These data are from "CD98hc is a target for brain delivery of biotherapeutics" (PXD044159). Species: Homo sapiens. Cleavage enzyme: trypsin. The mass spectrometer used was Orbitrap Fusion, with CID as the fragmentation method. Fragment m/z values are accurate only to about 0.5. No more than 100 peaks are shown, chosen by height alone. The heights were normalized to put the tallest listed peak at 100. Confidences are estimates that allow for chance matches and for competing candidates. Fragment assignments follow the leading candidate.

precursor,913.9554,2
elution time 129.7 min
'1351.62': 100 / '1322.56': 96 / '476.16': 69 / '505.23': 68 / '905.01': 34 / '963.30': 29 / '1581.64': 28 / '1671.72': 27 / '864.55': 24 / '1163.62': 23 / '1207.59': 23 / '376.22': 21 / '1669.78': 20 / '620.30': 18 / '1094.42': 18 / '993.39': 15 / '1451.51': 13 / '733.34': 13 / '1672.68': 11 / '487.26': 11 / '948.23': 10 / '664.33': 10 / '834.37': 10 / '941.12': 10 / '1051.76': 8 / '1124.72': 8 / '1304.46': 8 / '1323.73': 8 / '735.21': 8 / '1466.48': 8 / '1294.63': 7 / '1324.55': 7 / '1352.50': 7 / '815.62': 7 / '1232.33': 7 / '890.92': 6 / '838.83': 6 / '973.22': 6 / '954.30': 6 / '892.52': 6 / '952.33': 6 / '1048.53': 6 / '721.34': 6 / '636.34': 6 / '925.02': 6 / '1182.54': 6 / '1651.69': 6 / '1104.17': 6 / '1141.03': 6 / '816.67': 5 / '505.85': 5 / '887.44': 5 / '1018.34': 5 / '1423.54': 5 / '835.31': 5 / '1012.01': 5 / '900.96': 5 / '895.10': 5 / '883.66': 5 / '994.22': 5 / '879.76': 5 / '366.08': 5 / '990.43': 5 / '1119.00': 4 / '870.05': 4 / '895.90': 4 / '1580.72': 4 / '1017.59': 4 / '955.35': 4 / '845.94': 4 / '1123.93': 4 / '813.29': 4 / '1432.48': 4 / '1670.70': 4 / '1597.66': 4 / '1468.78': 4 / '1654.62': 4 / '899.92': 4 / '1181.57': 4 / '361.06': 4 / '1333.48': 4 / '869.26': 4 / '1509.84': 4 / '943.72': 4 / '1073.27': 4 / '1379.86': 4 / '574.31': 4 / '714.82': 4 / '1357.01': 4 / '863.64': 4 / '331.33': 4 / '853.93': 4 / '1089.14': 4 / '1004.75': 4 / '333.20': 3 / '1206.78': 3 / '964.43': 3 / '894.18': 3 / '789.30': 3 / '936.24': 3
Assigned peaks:
- 376.22: y1
- 620.30: y3
- 733.34: y4
- 864.55: y5
- 993.39: y6
- 1163.62: y8
- 1294.63: y9
- 1351.62: y10
- 361.06: b1
- 476.16: b2
- 664.33: b4
- 721.34: b5
- 834.37: b6
- 963.30: b7
- 1094.42: b8
- 1207.59: b9
- 1322.56: b10
- 1451.51: b11
- 487.26: y2-H2O
- 1304.46: b10-H2O
- 333.20: a1
- 636.34: a4
- 505.23: y2 or a3
- 905.01: p-H2O(2+)
- 835.31: b6 13C
- 964.43: b7 13C
- 994.22: y6 13C
- 1323.73: b10 13C
- 1352.50: y10 13C
Top hit: [TMT6plex]-MDGMGIEMIDEK[TMT6plex], almost certain
Chemical formula: C71[13C]8H133N15[15N]2O25S3; Calculated monoisotopic mass: 1825.9030 Da; Precursor error: -3.7 ppm; Matched intensity: 61%; Backbone bonds with an ion: 11 of 11; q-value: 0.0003; Source protein: Laminin subunit alpha-2 (LAMA2, P24043); Residues: 2985-2996; Taxon: Homo sapiens; Observed mass: 1825.896 Da; Residues the ladder does not order: none